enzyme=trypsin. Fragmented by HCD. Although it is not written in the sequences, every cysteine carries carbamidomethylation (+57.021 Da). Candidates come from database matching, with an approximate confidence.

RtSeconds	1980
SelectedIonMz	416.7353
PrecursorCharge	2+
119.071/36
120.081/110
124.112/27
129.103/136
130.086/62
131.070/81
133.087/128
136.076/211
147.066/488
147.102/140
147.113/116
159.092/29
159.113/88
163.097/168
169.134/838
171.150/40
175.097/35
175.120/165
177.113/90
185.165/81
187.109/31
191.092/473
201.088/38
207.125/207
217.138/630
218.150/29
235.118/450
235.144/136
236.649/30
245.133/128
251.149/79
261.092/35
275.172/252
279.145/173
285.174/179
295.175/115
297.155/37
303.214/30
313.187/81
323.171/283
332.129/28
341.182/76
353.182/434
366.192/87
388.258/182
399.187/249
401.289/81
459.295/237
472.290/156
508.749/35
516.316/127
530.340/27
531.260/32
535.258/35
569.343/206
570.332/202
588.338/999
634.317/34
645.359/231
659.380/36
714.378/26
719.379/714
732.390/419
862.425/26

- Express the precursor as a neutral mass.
  The expression (m/z − 1.00728) × 2 evaluates to 831.456 Da.

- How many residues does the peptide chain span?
  8 amino acid residues.

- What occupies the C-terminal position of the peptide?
  It is lysine (K).

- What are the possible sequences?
  LMEALGAK
Posterior probability: 0.99

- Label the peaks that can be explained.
  147.113	y1
218.150	y2
275.172	y3
388.258	y4
459.295	y5
588.338	y6
719.379	y7
245.133	b2
129.103	y1-H2O
130.086	y1-NH3
570.332	y6-H2O
217.138	a2
313.187	int(ALGA)
332.129	int(MEA)

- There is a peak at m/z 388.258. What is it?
  The peak at m/z 388.258 is assigned to y4, which represents the last 4 residues (LGAK), charge 1+.

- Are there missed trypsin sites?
  Missed sites: 0.

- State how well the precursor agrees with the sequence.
  Against the calculated m/z of 416.7335, the error is +4.3 ppm.

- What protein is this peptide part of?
  Renin (REN, P00797), residues 308 to 315.